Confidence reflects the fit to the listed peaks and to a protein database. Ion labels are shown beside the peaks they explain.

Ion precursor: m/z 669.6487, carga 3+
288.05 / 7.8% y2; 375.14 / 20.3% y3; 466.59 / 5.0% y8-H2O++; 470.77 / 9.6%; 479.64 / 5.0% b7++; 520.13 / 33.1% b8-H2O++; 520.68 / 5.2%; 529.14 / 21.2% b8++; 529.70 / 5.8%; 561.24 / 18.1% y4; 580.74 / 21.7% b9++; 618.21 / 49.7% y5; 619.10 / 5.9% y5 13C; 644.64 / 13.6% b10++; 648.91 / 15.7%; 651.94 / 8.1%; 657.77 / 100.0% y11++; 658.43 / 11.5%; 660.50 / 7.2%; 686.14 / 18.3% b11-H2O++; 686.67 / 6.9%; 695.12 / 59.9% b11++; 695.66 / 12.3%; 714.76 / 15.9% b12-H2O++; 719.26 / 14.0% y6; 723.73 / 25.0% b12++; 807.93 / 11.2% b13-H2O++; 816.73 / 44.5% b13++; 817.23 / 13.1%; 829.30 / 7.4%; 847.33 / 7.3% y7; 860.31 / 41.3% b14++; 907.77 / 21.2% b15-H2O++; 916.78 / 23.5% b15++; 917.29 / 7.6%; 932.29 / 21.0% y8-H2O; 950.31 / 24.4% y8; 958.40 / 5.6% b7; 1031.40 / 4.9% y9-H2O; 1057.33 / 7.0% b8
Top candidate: HQNQWYTVCQTGWSLR (0.99)
Modifications: none; Theoretical neutral mass: 2005.9217 Da; Backbone bonds with an ion: 10 of 15; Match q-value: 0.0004; Precursor neutral mass: 2005.924 Da

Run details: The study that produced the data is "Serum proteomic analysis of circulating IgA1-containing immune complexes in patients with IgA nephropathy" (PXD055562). The sample under study is from Homo sapiens. Enzymatic digestion was performed using trypsin. Measurements were performed with LTQ Orbitrap Velos as the instrument. Fragment masses are of low resolution, good to about 0.5 m/z.